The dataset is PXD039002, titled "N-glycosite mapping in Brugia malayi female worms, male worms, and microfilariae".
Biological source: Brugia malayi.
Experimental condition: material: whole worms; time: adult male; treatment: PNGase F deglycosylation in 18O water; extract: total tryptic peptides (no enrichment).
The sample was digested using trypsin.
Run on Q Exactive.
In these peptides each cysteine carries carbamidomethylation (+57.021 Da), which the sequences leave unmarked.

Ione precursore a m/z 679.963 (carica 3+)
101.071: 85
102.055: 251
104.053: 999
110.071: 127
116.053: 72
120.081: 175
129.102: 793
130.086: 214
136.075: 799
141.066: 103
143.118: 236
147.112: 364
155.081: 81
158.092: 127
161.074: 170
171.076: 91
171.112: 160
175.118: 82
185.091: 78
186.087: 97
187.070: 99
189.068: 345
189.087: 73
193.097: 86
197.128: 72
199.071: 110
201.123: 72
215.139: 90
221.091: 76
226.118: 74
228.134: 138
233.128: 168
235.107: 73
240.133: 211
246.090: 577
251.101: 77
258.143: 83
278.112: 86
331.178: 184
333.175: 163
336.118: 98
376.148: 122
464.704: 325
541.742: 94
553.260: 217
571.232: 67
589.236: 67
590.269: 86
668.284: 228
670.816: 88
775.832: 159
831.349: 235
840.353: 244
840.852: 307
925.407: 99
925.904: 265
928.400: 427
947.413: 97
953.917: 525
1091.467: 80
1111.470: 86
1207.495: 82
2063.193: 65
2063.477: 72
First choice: MGGLESEKDYPYDGYGEK
How sure: 99%
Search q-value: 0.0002; From protein: Uncharacterized protein (Bm1575, A0A4E9G181); Location: 341-358; Protein's organism: Brugia malayi; Precursor neutral mass: 2036.867 Da
Marked peaks:
Imm-E 102.055
Imm-M 104.053
y1-H2O 129.102
y1-NH3 130.086
Imm-Y 136.075
internal-GL-CO 143.118
y1 147.112
a2 161.074
internal-GL 171.112
internal-GE 187.070
b2 189.068
internal-GY-CO 193.097
internal-GY 221.091
internal-GGL 228.134
b3 246.090
y2-H2O 258.143
internal-GYG 278.112
y3 333.175
internal-YDG 336.118
internal-DYP 376.148
y8++ 464.704
y5 553.260
y6 668.284
y13++ 775.832
y7 831.349
y14++ 840.353
y14++ M+1 840.852
y16++ 925.407
y8 928.400
b9 947.413
y17++ 953.917
y9 1091.467